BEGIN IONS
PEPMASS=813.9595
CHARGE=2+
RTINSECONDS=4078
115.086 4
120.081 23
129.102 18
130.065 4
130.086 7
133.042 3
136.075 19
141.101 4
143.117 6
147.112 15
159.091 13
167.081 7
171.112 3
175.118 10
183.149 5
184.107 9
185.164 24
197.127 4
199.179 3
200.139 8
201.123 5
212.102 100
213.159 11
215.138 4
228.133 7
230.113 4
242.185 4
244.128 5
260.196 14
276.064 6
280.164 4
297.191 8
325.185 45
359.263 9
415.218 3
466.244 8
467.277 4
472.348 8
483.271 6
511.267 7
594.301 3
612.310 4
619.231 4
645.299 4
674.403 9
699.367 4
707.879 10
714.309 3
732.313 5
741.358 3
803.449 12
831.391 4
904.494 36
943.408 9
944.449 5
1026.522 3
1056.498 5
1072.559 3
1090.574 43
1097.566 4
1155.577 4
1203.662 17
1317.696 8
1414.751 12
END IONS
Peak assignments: 129.102 (y(1)-18), 130.086 (y(1)-17), 147.112 (y(1)), 159.091 (imm. W), 185.164 (a(2)), 213.159 (b(2)), 242.185 (y(2)-18), 260.196 (y(2)), 325.185 (int(PNI)), 359.263 (y(3)), 415.218 (int(SDIV)), 472.348 (y(4)), 511.267 (int(PNIW)), 612.310 (int(PNIWT)), 674.403 (y(6)), 699.367 (y(12)-17(2+)), 707.879 (y(12)(2+)), 741.358 (int(PNIWTE)), 803.449 (y(7)), 904.494 (y(8)), 1072.559 (y(9)-18), 1090.574 (y(9)), 1203.662 (y(10)), 1317.696 (y(11)), 1414.751 (y(12))
Proposed peptide: IVPNIWTESDIVLK, very high
Mods: none | Monoisotopic mass: 1625.9029 Da | Intensity explained: 51% | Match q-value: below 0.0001 | Organism: Phaeodactylum tricornutum

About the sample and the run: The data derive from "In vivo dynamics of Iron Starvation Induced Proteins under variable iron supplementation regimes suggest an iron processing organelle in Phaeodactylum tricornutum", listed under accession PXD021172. The sample comes from Phaeodactylum tricornutum. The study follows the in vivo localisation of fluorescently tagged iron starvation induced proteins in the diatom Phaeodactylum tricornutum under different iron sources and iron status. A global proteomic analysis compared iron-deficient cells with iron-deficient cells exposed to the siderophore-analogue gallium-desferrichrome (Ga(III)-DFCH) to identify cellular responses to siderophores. Sample conditions: material: cells. Enzyme used for proteolysis: trypsin. The instrument in this experiment was Q Exactive Plus.